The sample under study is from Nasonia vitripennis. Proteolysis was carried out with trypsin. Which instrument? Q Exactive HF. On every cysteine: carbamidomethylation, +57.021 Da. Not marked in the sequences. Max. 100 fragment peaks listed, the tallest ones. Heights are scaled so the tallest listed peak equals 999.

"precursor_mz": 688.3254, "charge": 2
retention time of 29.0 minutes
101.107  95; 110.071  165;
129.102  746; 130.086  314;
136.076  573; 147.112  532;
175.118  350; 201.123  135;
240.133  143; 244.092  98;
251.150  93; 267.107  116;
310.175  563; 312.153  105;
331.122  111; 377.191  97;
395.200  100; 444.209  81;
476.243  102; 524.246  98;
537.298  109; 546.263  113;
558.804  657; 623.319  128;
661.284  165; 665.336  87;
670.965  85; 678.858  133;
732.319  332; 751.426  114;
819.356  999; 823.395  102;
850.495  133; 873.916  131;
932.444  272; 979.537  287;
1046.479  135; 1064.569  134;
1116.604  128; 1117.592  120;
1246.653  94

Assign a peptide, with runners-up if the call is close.
LSENLSADQGADR (prob. 0.99)

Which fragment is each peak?
y1 (175.12), b2 (201.12), GAD internal (244.09), b3-18 (312.15), SEN internal (331.12), b4 (444.21), y5 (546.26), y6 (661.28), y7 (732.32), y8 (819.36), y9 (932.44), y10 (1046.48)
Probable second peptide in the scan: KEHEVTINLYK, 2+, precursor 687.38. Ions: y1 (147.11), y2 (310.18), b3 (395.20), b4 (524.25), y4 (537.30), y7 (850.50), y8 (979.54), b9 (1064.57), y9 (1116.60)